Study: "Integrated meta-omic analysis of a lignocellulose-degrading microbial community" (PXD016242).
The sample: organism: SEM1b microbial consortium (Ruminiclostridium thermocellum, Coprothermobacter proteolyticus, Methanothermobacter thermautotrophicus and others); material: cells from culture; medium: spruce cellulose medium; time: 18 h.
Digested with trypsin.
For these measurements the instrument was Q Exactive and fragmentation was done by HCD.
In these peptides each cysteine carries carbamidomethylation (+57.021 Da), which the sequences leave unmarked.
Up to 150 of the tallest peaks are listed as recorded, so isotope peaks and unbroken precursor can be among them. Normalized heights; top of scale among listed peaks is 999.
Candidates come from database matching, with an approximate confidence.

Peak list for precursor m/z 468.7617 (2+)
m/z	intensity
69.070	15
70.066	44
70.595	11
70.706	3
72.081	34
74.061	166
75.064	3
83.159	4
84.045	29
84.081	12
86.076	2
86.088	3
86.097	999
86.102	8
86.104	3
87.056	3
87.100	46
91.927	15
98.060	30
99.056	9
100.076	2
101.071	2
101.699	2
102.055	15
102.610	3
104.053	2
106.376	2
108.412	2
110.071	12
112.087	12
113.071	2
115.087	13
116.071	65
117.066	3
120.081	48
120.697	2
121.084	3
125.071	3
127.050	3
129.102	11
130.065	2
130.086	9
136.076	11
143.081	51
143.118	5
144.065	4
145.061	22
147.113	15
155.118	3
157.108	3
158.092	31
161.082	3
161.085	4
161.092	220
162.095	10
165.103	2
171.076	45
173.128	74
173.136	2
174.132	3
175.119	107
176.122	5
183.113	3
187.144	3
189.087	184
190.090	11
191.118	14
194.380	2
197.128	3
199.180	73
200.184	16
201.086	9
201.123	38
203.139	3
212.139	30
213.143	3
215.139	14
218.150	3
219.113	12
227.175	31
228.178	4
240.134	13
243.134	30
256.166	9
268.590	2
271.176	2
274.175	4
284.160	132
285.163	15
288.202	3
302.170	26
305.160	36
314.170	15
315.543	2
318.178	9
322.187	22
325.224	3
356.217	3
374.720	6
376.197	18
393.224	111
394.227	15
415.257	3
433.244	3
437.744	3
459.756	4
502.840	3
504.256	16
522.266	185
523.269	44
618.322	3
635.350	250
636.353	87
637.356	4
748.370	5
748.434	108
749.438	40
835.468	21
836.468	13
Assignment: TSILEAFR (very strong, 99%)
Formula: C42H69N11O13 | Intensity explained: 85% | Protein match: Cell division protein FtsZ (ftsZ, L7VUA2) | Organism: Thermoclostridium stercorarium | Residues the ladder does not order: none
Interpreted peaks:
- 74.061: a1
- 75.064: a1 13C
- 84.045: immonium E-H2O
- 86.097: immonium L/I
- 102.055: immonium E
- 112.087: immonium R-NH3
- 120.081: immonium F
- 121.084: immonium F 13C
- 157.108: y1-H2O
- 158.092: y1-NH3
- 161.092: a2
- 162.095: a2 13C
- 171.076: b2-H2O
- 173.128: internal-SI-CO
- 174.132: internal-SI-CO 13C
- 175.119: y1
- 176.122: y1 13C
- 183.113: internal-SI-H2O
- 189.087: b2
- 190.090: b2 13C
- 191.118: internal-AF-CO
- 199.180: internal-IL-CO
- 200.184: internal-IL-CO 13C
- 201.086: internal-EA
- 201.123: internal-SI
- 215.139: internal-LE-CO
- 219.113: internal-AF
- 227.175: internal-IL
- 228.178: internal-IL 13C
- 243.134: internal-LE
- 274.175: a3
- 284.160: b3-H2O
- 285.163: b3-H2O 13C
- 302.170: b3
- 305.160: y2-NH3
- 314.170: internal-LEA
- 318.178: y5²⁺
- 322.187: y2
- 356.217: internal-ILE
- 374.720: y6²⁺
- 376.197: y3-NH3
- 393.224: y3
- 394.227: y3 13C
- 415.257: b4
- 459.756: precursor-H2O²⁺
- 504.256: y4-H2O
- 522.266: y4
- 523.269: y4 13C
- 618.322: y5-NH3
- 635.350: y5
- 636.353: y5 13C
- 637.356: y5 13C2
- 748.434: y6
- 749.438: y6 13C
- 835.468: y7
- 836.468: y7 13C